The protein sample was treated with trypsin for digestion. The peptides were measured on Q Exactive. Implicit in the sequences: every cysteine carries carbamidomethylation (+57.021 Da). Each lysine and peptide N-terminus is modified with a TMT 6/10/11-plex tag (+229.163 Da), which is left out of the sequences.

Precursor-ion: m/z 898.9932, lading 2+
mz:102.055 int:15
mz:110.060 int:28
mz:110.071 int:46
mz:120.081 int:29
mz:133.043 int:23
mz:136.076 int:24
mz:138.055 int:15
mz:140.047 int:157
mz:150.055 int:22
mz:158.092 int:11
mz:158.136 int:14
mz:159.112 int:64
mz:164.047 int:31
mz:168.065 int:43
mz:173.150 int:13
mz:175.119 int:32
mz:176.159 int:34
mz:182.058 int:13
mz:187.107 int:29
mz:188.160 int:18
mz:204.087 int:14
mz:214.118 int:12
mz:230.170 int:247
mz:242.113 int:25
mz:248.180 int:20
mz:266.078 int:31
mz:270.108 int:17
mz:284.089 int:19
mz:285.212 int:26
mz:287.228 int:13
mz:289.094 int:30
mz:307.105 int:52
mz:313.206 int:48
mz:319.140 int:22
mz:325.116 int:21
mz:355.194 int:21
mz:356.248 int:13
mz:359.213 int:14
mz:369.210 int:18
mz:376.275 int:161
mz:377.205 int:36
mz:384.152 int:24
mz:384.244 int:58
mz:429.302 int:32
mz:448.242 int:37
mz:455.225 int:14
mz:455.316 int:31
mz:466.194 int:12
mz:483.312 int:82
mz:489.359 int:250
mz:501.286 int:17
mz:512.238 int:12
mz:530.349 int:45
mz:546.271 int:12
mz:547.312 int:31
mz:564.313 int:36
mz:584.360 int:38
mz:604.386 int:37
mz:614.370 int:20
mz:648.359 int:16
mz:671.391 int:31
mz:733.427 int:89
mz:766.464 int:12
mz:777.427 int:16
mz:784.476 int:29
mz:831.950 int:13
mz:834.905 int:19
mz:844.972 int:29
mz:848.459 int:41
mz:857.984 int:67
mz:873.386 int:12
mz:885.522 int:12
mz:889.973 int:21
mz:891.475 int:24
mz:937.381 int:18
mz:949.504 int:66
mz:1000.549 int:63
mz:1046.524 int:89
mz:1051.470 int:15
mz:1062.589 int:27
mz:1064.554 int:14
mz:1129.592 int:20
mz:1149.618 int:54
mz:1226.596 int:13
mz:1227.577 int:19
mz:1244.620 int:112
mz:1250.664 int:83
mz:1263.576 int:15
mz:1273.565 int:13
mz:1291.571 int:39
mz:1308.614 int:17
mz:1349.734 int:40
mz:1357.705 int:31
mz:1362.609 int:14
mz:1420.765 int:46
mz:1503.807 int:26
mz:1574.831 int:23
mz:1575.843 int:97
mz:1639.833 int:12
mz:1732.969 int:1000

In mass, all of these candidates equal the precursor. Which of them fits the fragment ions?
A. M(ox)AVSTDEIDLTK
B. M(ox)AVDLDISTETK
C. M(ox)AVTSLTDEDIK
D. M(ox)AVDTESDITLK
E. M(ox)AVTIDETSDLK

C, peptide M(ox)AVTSLTDEDIK.

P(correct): 0.99
Peak labels:
y1: 376.275
y2: 489.359
y3: 604.386
y4: 733.427
y7: 1062.589
y8: 1149.618
y9: 1250.664
y10: 1349.734
y11: 1420.765
b1: 377.205
b2: 448.242
b3: 547.312
b4: 648.359
b8: 1064.554
b10: 1308.614
b2-64: 384.244
b3-64: 483.312
b4-64: 584.360
b5-64: 671.391
b6-64: 784.476
b7-64: 885.522
b8-64: 1000.549
b9-64: 1129.592
b10-64: 1244.620
b11-64: 1357.705
E immonium: 102.055
tag ion: 230.170